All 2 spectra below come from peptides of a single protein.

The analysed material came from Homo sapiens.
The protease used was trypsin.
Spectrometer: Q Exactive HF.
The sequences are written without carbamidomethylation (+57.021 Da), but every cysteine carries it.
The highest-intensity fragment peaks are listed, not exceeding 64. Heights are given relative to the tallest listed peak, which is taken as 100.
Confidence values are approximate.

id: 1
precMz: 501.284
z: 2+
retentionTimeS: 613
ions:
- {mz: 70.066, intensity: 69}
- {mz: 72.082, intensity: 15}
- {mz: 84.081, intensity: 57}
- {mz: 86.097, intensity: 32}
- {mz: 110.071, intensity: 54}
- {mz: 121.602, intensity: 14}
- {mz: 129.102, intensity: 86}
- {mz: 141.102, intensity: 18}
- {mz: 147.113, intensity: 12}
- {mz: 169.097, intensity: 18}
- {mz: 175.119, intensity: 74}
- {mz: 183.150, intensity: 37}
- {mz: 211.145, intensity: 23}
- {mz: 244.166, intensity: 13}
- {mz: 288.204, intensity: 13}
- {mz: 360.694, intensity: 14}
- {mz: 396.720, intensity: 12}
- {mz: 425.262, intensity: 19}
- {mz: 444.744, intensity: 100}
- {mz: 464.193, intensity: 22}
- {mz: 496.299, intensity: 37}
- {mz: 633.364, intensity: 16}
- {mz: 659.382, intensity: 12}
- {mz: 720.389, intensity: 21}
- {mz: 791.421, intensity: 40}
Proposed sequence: LPASHAHLR, high
Assigned peaks:
70.066 P immonium
86.097 L/I immonium
110.071 H immonium
141.102 int. PA-CO
169.097 int. PA
175.119 y(1)
183.150 a(2)
211.145 b(2)
288.204 y(2)
360.694 y(6)²⁺
425.262 y(3)
444.744 y(8)²⁺
496.299 y(4)
633.364 y(5)
720.389 y(6)
791.421 y(7)

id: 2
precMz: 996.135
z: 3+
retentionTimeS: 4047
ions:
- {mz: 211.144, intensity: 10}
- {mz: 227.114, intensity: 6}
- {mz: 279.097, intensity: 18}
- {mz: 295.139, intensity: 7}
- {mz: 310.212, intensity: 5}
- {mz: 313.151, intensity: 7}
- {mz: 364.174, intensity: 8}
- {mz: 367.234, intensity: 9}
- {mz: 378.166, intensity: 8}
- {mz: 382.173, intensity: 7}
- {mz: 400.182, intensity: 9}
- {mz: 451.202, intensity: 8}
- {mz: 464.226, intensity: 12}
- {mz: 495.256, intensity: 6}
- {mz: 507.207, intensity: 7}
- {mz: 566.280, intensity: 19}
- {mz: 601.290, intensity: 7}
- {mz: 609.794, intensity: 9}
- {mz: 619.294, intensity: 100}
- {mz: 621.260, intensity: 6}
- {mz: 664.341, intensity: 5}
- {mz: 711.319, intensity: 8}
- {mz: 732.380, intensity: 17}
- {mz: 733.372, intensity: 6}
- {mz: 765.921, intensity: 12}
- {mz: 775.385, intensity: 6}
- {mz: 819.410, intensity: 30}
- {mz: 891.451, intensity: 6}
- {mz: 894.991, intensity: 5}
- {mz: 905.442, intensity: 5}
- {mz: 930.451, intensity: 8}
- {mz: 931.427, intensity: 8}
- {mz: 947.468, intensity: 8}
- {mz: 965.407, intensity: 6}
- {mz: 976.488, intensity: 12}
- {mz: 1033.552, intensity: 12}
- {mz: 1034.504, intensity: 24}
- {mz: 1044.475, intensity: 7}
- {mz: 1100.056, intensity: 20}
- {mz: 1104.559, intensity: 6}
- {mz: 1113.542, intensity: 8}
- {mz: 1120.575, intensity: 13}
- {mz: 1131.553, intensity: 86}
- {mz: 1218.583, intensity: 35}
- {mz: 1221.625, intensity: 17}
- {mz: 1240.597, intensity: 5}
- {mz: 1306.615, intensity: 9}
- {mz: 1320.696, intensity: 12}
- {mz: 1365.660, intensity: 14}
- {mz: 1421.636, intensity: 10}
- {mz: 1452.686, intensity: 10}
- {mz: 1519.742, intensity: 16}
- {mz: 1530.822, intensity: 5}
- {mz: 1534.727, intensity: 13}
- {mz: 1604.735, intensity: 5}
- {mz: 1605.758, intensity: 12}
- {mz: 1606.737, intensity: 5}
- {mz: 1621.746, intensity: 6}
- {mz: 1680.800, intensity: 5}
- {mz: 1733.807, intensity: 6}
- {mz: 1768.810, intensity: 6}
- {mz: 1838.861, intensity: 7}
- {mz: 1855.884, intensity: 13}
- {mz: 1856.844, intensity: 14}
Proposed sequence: YDVENCLANKVDLSFSPSQSLPASHAH, high
Assigned peaks:
211.144 int. LP
227.114 y(2)
279.097 b(2)
295.139 int. PSQ-H2O
313.151 int. PSQ
364.174 y(3)
378.166 b(3)
400.182 int. SPSQ
451.202 y(4)
464.226 int. PASHA
507.207 b(4)
566.280 y(11)²⁺
601.290 y(6)-H2O
609.794 y(12)²⁺
619.294 y(6)
621.260 b(5)
711.319 b(12)²⁺
732.380 y(7)
819.410 y(8)
930.451 y(9)-NH3
947.468 y(9)
965.407 b(8)
1034.504 y(10)
1113.542 y(11)-H2O
1131.553 y(11)
1218.583 y(12)
1240.597 y(23)²⁺
1306.615 b(11)
1365.660 y(13)
1421.636 b(12)
1452.686 y(14)
1534.727 b(13)
1604.735 b(14)-NH3
1621.746 b(14)
1680.800 y(16)
1768.810 b(15)

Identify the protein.
Alpha-2-macroglobulin (A2M, P01023).

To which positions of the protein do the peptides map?
YDVENCLANKVDLSFSPSQSLPASHAH (558-584), LPASHAHLR (578-586).

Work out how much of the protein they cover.
29 of 1474 residues, which is 2%.